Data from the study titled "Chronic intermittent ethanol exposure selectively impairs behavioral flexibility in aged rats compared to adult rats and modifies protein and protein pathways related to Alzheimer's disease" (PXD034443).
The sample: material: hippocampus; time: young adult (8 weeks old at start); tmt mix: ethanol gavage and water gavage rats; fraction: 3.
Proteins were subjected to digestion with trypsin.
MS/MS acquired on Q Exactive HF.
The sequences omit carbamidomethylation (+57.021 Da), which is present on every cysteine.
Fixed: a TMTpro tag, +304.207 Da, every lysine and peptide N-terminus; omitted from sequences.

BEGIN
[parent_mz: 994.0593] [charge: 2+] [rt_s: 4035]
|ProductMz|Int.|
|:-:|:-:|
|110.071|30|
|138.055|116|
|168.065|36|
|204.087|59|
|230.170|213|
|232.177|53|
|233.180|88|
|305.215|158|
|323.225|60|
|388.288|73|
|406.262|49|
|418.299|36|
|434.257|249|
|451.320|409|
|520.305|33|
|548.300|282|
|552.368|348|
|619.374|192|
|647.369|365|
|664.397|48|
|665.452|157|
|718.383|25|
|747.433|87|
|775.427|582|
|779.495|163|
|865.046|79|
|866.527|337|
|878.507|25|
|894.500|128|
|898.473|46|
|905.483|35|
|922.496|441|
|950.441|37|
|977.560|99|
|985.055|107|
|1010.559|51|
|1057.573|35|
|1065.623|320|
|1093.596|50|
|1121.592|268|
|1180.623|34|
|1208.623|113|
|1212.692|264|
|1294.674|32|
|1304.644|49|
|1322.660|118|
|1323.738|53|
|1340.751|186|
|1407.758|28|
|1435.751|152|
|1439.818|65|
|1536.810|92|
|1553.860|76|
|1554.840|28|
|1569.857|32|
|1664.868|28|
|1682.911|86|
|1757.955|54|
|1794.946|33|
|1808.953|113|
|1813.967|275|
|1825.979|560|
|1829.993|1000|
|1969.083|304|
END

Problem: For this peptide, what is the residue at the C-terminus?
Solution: Lysine, symbol K.

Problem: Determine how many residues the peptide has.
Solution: Number of residues: 12.

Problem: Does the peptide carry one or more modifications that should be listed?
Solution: None to report.

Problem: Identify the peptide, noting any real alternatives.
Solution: ENVQFAQSNLTK, very strong, 99%

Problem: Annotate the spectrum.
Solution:
cleaved tag	305.22
a1	406.26
b1	434.26
y1	451.32
a2	520.31
b2	548.30
y2	552.37
a3	619.37
b3	647.37
y3	665.45
a4	747.43
b4	775.43
y4	779.50
y5	866.53
a5	894.50
b5	922.50
y6-NH3	977.56
precursor-H2O 2+	985.06
y7	1065.62
a7	1093.60
b7	1121.59
a8	1180.62
b8	1208.62
y8	1212.69
a9	1294.67
b9-H2O	1304.64
b9	1322.66
y9	1340.75
a10	1407.76
b10	1435.75
y10	1439.82
b11	1536.81
y11	1553.86

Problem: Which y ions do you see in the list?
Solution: y1, y2, y3, y4, y5, y7, y8, y9, y10 and y11.

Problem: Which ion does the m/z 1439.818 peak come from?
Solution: mz=1439.818; ion=y10; description=the last 10 residues (VQFAQSNLTK), charge 1+

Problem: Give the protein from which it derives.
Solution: Potassium voltage-gated channel subfamily Q member 5 (Kcnq5, F1LY25), residues 808 to 819.